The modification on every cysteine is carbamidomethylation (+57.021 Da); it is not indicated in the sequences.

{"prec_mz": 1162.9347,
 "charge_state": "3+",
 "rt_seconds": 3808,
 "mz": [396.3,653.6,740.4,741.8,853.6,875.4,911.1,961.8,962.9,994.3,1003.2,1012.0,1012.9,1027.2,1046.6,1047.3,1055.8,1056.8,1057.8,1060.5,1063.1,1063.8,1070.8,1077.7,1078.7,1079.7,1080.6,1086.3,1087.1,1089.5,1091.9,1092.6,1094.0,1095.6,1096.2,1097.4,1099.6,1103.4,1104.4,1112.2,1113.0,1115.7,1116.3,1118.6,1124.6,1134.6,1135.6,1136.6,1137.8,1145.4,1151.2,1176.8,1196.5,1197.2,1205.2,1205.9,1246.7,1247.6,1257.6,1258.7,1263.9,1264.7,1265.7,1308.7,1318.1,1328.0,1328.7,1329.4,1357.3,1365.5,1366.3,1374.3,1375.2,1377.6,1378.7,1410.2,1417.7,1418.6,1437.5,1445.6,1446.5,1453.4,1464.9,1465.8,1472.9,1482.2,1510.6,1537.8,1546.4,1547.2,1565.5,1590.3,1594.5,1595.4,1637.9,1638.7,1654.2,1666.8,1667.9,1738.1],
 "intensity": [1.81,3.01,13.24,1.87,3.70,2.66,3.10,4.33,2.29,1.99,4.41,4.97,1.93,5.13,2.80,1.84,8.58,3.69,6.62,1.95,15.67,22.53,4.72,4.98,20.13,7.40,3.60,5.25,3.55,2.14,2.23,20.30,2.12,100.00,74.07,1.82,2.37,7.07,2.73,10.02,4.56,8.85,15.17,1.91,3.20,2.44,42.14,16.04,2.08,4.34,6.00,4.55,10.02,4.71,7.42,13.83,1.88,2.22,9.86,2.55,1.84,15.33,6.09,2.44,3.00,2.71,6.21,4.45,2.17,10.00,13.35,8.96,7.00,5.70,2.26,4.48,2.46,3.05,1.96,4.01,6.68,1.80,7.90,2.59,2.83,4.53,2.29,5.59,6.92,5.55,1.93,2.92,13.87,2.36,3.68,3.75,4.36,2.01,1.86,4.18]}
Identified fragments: 396.3 is y3, 740.4 is y6, 853.6 is y7, 1078.7 is y9, 1135.6 is y10, 1264.7 is y11, 1377.6 is y12, 1464.9 is y13, 1666.8 is y15, 1115.7 is y22^2, 1594.5 is y30^2, 1637.9 is y31^2, 1092.6 is y31^3, 1095.6 is b10, 1257.6 is b11, 1012.0 is b20^2, 1055.8 is b21^2, 1112.2 is b22^2, 1176.8 is b23^2, 1205.2 is b24^2, 1374.3 is b27^2, 1196.5 is y23^2 or b24-H2O^2, 1365.5 is b27-H2O^2 or y26^2, 1079.7 is y9 iso1, 1136.6 is y10 iso1, 1258.7 is b11 iso1, 1265.7 is y11 iso1, 1378.7 is y12 iso1, 1465.8 is y13 iso1, 1667.9 is y15 iso1
Best match: VLSPAECPQLR[Label:13C(6)]PPGAAVATTSLEGPQLSQESQR[Label:13C(6)]
Assignment confidence: high, 99%
Modified residues: a heavy SILAC label on R11 and a heavy SILAC label on R33 | Error: -4.4 ppm | Share of listed intensity explained: 49% | Bond coverage: 13 of 32 | Protein: KN motif and ankyrin repeat domain-containing protein 2 (Kank2, Q8BX02) | Measured neutral mass: 3485.782 Da | Residues the ladder does not order: V1-L2, P4-L10, P12-A18, P25-Q26, S28-E30, S31-R33

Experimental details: The sample originates from Mus musculus. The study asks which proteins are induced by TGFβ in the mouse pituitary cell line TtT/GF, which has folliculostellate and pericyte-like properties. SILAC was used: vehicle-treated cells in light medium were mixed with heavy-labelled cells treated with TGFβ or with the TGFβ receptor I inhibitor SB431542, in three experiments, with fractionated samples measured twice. Sample conditions: strain: TtT/GF; material: cultured cells; silac mix: vehicle (light) and TGFβ (heavy); fraction: fraction 5. enzyme=trypsin. The mass spectrometer used for acquisition was LTQ Orbitrap. Low-resolution MS/MS; allow 0.5 m/z on fragment masses.